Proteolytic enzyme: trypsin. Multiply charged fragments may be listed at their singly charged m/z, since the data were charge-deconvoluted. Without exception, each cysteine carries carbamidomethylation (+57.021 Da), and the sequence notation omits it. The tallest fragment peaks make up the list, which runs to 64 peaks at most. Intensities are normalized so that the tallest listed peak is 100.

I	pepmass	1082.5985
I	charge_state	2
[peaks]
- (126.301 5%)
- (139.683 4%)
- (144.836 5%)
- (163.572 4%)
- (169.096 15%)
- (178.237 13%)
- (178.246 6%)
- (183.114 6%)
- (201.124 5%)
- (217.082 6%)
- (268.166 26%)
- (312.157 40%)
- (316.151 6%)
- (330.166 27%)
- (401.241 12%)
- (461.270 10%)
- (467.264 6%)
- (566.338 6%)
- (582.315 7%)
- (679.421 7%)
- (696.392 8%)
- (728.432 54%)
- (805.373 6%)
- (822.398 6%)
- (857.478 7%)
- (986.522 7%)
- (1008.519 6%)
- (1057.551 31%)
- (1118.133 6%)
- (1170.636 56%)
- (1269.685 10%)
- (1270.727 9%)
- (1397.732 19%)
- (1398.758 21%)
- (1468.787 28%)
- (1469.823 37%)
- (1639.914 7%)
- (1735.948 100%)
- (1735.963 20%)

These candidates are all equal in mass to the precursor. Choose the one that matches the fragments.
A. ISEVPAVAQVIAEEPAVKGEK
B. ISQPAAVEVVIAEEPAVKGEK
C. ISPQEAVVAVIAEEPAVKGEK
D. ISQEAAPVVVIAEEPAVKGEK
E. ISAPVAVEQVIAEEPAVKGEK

Answer A: ISEVPAVAQVIAEEPAVKGEK. In terms of matched b and y ions, the counts are 12 for A, 8 for B, 8 for C, 8 for D and 8 for E.

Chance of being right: 99%
Peaks accounted for: 461.27 -> y4, 728.43 -> y7, 857.48 -> y8, 986.52 -> y9, 1057.55 -> y10, 1170.64 -> y11, 1269.69 -> y12, 1468.79 -> y14, 1735.96 -> y17, 201.12 -> b2, 330.17 -> b3, 696.39 -> b7, 316.15 -> y3-NH3, 183.11 -> b2-H2O, 312.16 -> b3-H2O, 169.10 -> int. PA, 217.08 -> int. SE, 268.17 -> int. VPA, 467.26 -> int. PAVAQ